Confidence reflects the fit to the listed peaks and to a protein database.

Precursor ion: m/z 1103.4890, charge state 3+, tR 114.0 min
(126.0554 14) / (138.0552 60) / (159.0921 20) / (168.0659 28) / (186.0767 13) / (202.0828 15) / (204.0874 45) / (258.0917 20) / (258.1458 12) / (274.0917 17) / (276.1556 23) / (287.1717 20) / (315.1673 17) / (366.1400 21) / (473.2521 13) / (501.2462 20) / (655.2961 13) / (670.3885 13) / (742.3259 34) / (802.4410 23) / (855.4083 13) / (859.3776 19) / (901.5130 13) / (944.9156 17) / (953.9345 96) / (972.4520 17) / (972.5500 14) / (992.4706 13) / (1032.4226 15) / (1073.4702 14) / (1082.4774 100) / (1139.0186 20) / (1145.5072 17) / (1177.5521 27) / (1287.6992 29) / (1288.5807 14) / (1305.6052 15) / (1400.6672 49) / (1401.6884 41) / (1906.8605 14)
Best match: SGGLWQC(+57.02)QDLPC(+57.02)PGTC(+57.02)SVQGGAHISTYDEK [90%]
Mods: carbamidomethylation on C7, carbamidomethylation on C12 and carbamidomethylation on C16; Monoisotopic mass: 3307.4332 Da; Stretches of unproven order: S1-G3, Q6-D9, P11-C12, P13-V18, G20-A22, T26-D28, E29-K30
Fragment matches: immonium W = 159.0921, b3 = 202.0828, PC(+57.02) internal = 258.0917, y2-H2O = 258.1458, y2 = 276.1556, a4 = 287.1717, b4 = 315.1673, a5 = 473.2521, b5 = 501.2462, y5 = 655.2961, y6 = 742.3259, y7 = 855.4083, y18^2+ = 953.9345, y8 = 992.4706, b9 = 1032.4226, y20-H2O^2+ = 1073.4702, y20^2+ = 1082.4774, y21^2+ = 1139.0186, b10 = 1145.5072, y11 = 1177.5521, y12-NH3 = 1288.5807, y12 = 1305.6052, y18 = 1906.8605

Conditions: Biological source: Homo sapiens. Experimental condition: material: stimulated saliva; extract: LysC and trypsin digest; method: nano-LC C18 reversed phase, Q Exactive HF, top12 DDA HCD. Frag. method: HCD.